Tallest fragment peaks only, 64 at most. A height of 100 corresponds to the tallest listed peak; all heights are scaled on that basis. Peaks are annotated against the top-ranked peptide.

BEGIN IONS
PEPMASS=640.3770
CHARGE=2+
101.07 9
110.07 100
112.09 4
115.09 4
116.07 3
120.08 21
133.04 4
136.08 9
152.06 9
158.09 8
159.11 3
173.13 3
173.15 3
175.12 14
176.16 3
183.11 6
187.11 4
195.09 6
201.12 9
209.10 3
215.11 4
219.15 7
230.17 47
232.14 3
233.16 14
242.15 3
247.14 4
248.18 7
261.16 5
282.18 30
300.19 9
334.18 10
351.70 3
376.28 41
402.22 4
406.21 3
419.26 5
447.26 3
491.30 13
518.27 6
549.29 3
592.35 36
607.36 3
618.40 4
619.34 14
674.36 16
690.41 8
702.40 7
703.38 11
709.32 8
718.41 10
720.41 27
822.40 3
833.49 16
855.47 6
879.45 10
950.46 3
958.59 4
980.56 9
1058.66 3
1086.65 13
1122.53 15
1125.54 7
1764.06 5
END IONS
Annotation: y1 +K[+229.1629] (376.28), y2 +D (491.30), y3 +T (592.35), y4 +Q (720.41), y5 +I (833.49), y6 +F (980.56), b2 +IS (201.12), b3 +V (300.19), b4 +F (447.26), y4-H2O (702.40), y4-NH3 (703.38), y4-H2O++ (351.70), b2-H2O (183.11), b3-H2O (282.18), a2 (173.13), a4 (419.26), internal-SVF (334.18), imm Q (101.07), imm F (120.08), cleaved tag (230.17)
What it could be:
#1 ISVFIQTDK[+229.1629] [0.99]
Species: Homo sapiens

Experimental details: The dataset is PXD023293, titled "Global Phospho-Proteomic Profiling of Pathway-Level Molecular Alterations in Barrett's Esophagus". In terms of species, the sample is from Homo sapiens. Recorded for this sample: material: esophageal biopsy; multiplexed: Barrett's esophagus, paired adjacent normal and non-Barrett's control biopsies. Proteolysis: trypsin. Instrument of acquisition: Q Exactive HF-X. Fragment m/z values are singly charged equivalents where a charge could be assigned, and as recorded otherwise.